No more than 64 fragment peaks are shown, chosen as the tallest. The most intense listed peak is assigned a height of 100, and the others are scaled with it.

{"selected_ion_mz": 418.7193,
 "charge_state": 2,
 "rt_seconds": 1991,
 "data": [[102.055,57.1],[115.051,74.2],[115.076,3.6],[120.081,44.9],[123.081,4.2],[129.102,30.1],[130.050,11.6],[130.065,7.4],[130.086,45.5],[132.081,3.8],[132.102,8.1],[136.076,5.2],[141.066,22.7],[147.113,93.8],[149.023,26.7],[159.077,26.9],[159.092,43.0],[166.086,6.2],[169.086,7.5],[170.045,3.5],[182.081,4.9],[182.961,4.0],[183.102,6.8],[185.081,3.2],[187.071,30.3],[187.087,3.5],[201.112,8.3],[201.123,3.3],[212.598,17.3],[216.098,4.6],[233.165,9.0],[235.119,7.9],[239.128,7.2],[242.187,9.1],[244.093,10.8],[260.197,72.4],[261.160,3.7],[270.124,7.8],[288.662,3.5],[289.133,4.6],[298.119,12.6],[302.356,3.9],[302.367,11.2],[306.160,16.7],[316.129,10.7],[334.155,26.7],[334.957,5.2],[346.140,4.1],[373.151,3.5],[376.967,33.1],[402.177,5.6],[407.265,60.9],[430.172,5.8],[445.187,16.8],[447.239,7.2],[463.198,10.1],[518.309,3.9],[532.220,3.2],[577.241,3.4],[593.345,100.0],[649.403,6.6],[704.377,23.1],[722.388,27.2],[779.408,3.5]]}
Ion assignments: 102.055 imm. E, 115.051 b2, 120.081 imm. F, 129.102 y1-18, 130.086 y1-17, 147.113 y1, 159.077 int(GE-28), 159.092 imm. W, 187.071 int(GE), 216.098 a3, 233.165 int(FL-28), 242.187 y2-18, 244.093 b3, 260.197 y2, 261.160 int(FL), 288.662 y4-17^2, 298.119 int(EW-18), 306.160 int(WF-28), 316.129 int(EW), 334.155 int(WF), 373.151 int(GEW), 402.177 a4, 407.265 y3, 430.172 b4, 445.187 int(EWF-18), 447.239 int(WFL), 463.198 int(EWF), 577.241 b5, 593.345 y4, 704.377 y5-18, 722.388 y5, 779.408 y6
Leading candidate: GGEWFLK
Match confidence: 99%
Modifications: none
Molecular formula: C41H57N9O10
Monoisotopic mass: 835.4228 Da
Mass error: +1.4 ppm
Intensity explained: 77%
Measured neutral mass: 835.424 Da
Order not shown by the fragments: none

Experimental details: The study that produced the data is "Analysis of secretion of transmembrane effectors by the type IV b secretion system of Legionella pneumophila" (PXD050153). Organism: Legionella pneumophila. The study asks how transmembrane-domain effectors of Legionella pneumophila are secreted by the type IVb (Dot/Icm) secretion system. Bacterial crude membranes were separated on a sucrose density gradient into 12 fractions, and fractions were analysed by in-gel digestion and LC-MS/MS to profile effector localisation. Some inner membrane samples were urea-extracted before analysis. Proteins were proteolysed with trypsin. MS/MS on Q Exactive, fragmentation by HCD.